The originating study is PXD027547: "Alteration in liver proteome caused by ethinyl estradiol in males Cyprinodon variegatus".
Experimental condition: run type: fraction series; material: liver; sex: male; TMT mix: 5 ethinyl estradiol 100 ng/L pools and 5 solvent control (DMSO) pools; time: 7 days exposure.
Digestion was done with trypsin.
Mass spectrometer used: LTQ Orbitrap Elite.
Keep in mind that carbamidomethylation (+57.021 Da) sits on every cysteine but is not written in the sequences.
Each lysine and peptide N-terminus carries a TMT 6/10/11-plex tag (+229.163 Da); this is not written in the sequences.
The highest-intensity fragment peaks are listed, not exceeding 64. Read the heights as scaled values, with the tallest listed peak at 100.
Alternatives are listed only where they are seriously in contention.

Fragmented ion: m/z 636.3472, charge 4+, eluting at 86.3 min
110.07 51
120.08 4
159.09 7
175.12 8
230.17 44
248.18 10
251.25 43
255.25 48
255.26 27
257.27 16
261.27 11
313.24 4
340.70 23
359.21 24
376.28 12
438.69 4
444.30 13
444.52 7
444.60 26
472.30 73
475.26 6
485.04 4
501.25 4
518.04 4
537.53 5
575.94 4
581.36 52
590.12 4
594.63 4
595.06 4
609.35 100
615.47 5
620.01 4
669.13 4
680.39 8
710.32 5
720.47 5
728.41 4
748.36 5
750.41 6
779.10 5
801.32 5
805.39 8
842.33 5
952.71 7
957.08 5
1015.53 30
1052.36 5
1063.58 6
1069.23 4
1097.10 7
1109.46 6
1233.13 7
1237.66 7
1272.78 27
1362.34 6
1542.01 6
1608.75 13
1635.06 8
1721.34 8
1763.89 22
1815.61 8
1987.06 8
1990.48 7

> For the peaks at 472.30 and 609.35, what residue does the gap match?
For a gap of 137.05, the match is histidine (H), with residue mass 137.06.

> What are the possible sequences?
EIHAVGCSSKPLGSWTAQR (99%)

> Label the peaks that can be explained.
- imm H, 110.07
- imm W, 159.09
- y1, 175.12
- cleaved tag, 230.17
- b4^2, 340.70
- b1, 359.21
- a2, 444.30
- b2, 472.30
- y4, 475.26
- a3, 581.36
- b3, 609.35
- b4, 680.39
- y6, 748.36
- y7, 805.39
- y9, 1015.53
- y14, 1763.89